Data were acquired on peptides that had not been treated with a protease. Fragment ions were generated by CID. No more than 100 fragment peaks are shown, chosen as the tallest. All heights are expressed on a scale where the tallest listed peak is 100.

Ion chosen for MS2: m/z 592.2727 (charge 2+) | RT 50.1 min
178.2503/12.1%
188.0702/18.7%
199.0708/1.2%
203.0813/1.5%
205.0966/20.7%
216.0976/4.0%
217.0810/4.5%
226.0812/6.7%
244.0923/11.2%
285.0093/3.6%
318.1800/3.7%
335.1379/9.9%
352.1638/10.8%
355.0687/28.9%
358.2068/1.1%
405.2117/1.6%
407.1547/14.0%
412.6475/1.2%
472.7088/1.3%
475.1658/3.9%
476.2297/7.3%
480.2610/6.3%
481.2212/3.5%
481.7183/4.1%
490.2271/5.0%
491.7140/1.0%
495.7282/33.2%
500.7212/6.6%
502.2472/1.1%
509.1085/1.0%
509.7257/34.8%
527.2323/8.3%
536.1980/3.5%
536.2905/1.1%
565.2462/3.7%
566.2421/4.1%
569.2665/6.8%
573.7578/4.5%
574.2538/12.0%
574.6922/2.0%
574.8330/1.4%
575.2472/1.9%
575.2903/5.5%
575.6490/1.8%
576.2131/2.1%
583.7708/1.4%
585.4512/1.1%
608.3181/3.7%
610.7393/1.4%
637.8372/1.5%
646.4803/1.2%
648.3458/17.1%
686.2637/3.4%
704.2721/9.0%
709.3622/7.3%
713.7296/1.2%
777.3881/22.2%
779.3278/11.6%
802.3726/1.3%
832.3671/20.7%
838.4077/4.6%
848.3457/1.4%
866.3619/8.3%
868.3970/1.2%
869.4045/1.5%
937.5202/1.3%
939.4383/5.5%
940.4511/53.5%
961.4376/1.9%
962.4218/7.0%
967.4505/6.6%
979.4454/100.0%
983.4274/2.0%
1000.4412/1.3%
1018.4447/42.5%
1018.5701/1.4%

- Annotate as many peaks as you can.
  y1 at 205.10, y2 at 318.18, y3 at 405.21, y5 at 648.35, y6 at 777.39, y7 at 940.45, b2 at 244.09, b3 at 407.15, b4 at 536.20, b6 at 779.33, b7 at 866.36, b8 at 979.45, b8++ at 490.23, b2-H2O at 226.08, b7-H2O at 848.35, b8-H2O at 961.44, b8-NH3 at 962.42, b8-H2O++ at 481.22, b8-NH3++ at 481.72, a2 at 216.10, int. ES-H2O at 199.07, int. ES at 217.08

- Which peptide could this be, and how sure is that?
  NEYESRSLW
Match confidence: 99%

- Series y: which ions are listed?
  y1, y2, y3, y5, y6 and y7.